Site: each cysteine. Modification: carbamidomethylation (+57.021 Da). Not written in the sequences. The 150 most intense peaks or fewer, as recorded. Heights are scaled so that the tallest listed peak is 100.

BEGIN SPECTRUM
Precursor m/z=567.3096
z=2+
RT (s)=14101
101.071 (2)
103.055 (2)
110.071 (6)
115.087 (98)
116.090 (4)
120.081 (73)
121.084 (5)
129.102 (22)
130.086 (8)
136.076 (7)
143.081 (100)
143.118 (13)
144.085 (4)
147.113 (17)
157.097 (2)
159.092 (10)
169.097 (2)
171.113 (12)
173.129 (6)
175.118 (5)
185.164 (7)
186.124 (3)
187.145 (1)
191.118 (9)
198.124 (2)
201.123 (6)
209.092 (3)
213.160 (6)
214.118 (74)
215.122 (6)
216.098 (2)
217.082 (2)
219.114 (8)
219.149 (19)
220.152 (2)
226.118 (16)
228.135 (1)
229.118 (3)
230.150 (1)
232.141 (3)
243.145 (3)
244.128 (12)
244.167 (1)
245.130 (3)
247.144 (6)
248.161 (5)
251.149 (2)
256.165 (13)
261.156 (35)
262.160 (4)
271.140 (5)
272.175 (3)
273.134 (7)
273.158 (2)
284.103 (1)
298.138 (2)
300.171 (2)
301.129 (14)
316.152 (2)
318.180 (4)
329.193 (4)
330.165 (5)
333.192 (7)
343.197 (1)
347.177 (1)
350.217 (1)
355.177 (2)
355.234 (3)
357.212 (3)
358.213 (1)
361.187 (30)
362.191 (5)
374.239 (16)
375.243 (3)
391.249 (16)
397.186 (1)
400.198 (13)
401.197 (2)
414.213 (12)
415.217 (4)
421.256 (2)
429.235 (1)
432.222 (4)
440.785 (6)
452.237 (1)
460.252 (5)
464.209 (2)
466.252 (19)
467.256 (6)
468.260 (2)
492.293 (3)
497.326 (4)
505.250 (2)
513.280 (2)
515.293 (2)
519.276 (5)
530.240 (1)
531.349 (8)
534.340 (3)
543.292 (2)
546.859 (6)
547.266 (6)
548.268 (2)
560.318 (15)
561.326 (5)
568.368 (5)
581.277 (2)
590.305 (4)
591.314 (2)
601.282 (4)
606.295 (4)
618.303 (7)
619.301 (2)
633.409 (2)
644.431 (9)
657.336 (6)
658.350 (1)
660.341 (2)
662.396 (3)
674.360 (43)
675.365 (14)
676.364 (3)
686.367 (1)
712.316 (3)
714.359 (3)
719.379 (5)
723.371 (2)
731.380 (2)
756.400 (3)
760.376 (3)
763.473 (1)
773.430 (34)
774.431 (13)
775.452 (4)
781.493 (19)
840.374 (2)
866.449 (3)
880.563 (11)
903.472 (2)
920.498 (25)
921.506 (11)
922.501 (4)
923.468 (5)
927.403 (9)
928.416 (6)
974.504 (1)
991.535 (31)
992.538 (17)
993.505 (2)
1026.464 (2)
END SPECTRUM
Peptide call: (+43.01)-VAFVNWINK
Certainty: 0.99
Theoretical neutral mass: 1132.6029 Da; Cleavages seen: 8 of 8; Taxon: Homo sapiens; Order not shown by the fragments: none
Interpreted peaks: 147.113 -> y1; 261.156 -> y2; 374.239 -> y3; 560.318 -> y4; 674.360 -> y5; 773.430 -> y6; 920.498 -> y7; 991.535 -> y8; 143.081 -> b1; 214.118 -> b2; 361.187 -> b3; 460.252 -> b4; 760.376 -> b6; 129.102 -> y1-H2O; 130.086 -> y1-NH3; 243.145 -> y2-H2O; 244.128 -> y2-NH3; 357.212 -> y3-NH3; 543.292 -> y4-NH3; 657.336 -> y5-NH3; 756.400 -> y6-NH3; 903.472 -> y7-NH3; 452.237 -> y7-NH3++; 974.504 -> y8-NH3; 115.087 -> a1; 186.124 -> a2; 333.192 -> a3; 191.118 -> int. AF-CO; 219.114 -> int. AF; 219.149 -> int. FV-CO; 228.135 -> int. IN; 247.144 -> int. FV; 272.175 -> int. WI-CO; 273.134 -> int. NW-CO; 300.171 -> int. WI; 301.129 -> int. NW; 318.180 -> int. AFV; 400.198 -> int. VNW; 414.213 -> int. NWI; 432.222 -> int. AFVN; 513.280 -> int. VNWI; 547.266 -> int. FVNW; 120.081 -> imm(F); 159.092 -> imm(W); 116.090 -> a1 M+1; 121.084 -> imm(F) M+1; 144.085 -> b1 M+1; 215.122 -> b2 M+1; 220.152 -> int. FV-CO M+1; 245.130 -> y2-NH3 M+1; 262.160 -> y2 M+1; 358.213 -> y3-NH3 M+1; 362.191 -> b3 M+1; 375.243 -> y3 M+1; 415.217 -> int. NWI M+1; 548.268 -> int. FVNW M+1; 561.326 -> y4 M+1; 675.365 -> y5 M+1; 676.364 -> y5 M+2; 774.431 -> y6 M+1; 921.506 -> y7 M+1; 922.501 -> y7 M+2; 992.538 -> y8 M+1

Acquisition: organism=Homo sapiens. The digestion used trypsin. Fragmentation was done with HCD.